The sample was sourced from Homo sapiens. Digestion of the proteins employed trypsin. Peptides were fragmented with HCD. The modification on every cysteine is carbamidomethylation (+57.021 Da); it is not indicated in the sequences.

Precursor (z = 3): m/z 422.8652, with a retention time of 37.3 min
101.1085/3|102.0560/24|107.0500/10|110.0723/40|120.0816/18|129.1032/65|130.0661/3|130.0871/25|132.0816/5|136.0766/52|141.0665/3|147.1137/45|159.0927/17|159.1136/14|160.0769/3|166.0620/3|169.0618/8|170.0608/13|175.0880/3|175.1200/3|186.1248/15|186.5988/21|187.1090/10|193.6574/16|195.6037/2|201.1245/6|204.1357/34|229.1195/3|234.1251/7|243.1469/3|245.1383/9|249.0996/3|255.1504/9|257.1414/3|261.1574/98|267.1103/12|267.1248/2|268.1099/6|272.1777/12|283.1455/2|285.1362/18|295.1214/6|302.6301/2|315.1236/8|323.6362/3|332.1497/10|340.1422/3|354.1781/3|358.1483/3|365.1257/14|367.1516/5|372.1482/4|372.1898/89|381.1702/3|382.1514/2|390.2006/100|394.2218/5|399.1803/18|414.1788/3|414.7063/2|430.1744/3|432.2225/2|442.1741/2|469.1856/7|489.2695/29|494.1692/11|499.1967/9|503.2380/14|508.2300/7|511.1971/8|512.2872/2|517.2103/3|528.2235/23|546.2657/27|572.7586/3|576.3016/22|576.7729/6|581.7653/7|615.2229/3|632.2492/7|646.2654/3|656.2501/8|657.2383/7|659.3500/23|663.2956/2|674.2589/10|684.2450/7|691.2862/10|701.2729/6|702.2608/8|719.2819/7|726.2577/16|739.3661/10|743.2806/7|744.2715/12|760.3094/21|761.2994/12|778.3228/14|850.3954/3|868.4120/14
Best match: NFHQ[Deamidated]YSVEGGK
Chance of being right: 0.99
Other contenders: none
PTMs: deamidation on Q4; Calculated mass: 1265.5677 Da; Error: +4.8 ppm; Intensity explained: 70%; Taxon: Homo sapiens; Measured neutral mass: 1265.574 Da; Order not fixed by the main ion series: none
Peak annotations: 147.11 = y1, 204.14 = y2, 261.16 = y3, 390.20 = y4, 195.60 = y4++, 489.27 = y5, 245.14 = y5++, 576.30 = y6, 739.37 = y7, 868.41 = y8, 503.24 = y9++, 576.77 = y10++, 399.18 = b3, 528.22 = b4, 691.29 = b5, 778.32 = b6, 129.10 = y1-H2O, 130.09 = y1-NH3, 186.12 = y2-H2O, 187.11 = y2-NH3, 243.15 = y3-H2O, 372.19 = y4-H2O, 186.60 = y4-H2O++, 850.40 = y8-H2O, 381.17 = b3-H2O, 382.15 = b3-NH3, 511.20 = b4-NH3, 674.26 = b5-NH3, 760.31 = b6-H2O, 761.30 = b6-NH3, 234.13 = a2, 663.30 = a5, 201.12 = int VE-CO, 229.12 = int VE, 257.14 = int FH-CO, 267.11 = int HQ[Deamidated], 285.14 = int FH, 414.18 = int FHQ[Deamidated], 430.17 = int HQ[Deamidated]Y, 517.21 = int HQ[Deamidated]YS, 101.11 = immonium K, 102.06 = immonium E, 110.07 = immonium H, 120.08 = immonium F, 136.08 = immonium Y